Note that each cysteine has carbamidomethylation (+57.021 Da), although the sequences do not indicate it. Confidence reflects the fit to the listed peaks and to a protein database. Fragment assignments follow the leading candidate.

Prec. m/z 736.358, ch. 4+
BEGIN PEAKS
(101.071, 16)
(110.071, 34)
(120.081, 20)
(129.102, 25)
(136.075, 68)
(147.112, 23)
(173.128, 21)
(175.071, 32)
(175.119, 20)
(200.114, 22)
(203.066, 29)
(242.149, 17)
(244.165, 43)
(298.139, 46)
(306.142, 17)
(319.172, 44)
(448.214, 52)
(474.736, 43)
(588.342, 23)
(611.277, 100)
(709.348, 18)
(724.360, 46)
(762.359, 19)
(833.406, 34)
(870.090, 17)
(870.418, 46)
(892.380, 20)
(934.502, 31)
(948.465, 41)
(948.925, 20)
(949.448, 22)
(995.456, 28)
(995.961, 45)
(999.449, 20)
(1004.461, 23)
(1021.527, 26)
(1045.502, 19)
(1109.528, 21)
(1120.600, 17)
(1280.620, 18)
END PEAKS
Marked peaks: y1 +R (175.12), y3 +SG (319.17), y4 +E (448.21), y5 +Y (611.28), y5(2+) (306.14), y6 +L (724.36), y8 +PL (934.50), y9 +S (1021.53), y10 +V (1120.60), y11 +C (1280.62), y12(2+) +H (709.35), y18(2+) (995.96), y19(2+) +V (1045.50), y23(3+) (833.41), b2 +DS (203.07), b19(2+) (1004.46), b21(2+) +PL (1109.53), b3-H2O (298.14), b19-H2O(2+) (995.46), a2 (175.07), internal IQ (242.15), imm Q (101.07), imm H (110.07), imm Y (136.08)
Peptide call: DSIQTLGHVDSSGQVHCVSPLLYESGR picked at isotope +1 (prob. 90%)
Mods: only the fixed ones; Molecular formula: C124H197N37O44S; Theoretical neutral mass: 2940.4036 Da; Explained intensity: 65%; Backbone bonds with an ion: 14 of 26; Source protein: Sushi domain-containing protein 2 (SUSD2, Q9UGT4); Protein positions: 99-125; Species: Homo sapiens; Stretches of unproven order: D1-S2, I3-Q4, T5-H8, D10-V15, P20-L21, S25-G26

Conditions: Taxonomy: Homo sapiens. Digestion: trypsin. Acquired with HCD fragmentation.